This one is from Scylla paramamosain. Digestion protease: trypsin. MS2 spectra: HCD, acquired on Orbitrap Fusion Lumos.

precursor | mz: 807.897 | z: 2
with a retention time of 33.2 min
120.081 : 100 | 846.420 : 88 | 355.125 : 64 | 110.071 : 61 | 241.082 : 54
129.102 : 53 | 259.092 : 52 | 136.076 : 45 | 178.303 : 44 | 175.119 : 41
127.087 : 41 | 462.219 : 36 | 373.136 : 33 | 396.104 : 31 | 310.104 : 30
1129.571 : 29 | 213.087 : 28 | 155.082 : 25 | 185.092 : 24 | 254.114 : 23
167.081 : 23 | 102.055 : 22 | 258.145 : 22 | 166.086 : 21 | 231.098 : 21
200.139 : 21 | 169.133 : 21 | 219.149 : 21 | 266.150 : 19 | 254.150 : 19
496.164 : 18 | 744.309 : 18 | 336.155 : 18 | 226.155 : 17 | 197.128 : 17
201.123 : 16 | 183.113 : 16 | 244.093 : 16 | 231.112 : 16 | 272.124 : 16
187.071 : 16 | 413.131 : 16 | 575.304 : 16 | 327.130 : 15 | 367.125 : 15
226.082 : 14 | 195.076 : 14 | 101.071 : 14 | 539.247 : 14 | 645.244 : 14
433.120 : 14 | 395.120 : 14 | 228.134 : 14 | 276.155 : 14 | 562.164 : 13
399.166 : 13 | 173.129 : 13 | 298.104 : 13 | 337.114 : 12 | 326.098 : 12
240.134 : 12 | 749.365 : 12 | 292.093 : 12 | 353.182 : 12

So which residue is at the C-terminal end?
Lysine, K.

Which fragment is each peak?
102.055 = a1; 129.102 = y1-H2O; 231.098 = a2; 241.082 = b2-H2O; 254.114 = internal-PSS-H2O; 258.145 = y2-H2O; 259.092 = b2; 272.124 = internal-PSS; 276.155 = y2; 355.125 = b3-H2O; 373.136 = b3; 462.219 = y4; 575.304 = y5; 749.365 = y7; 846.420 = y8; 1129.571 = y11

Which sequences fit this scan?
EENLPSVPSSIGEEK (very high)

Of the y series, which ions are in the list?
y2, y4, y5, y7, y8 and y11.

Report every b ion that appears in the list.
b2 and b3.

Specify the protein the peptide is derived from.
hydroxyacylglutathione hydrolase (O3P69_005610, A0AAW0UA64), residues 252 to 266.

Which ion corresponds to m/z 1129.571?
m/z 1129.571 is labelled y11, which refers to the last 11 residues (PSVPSSIGEEK), charge 1+.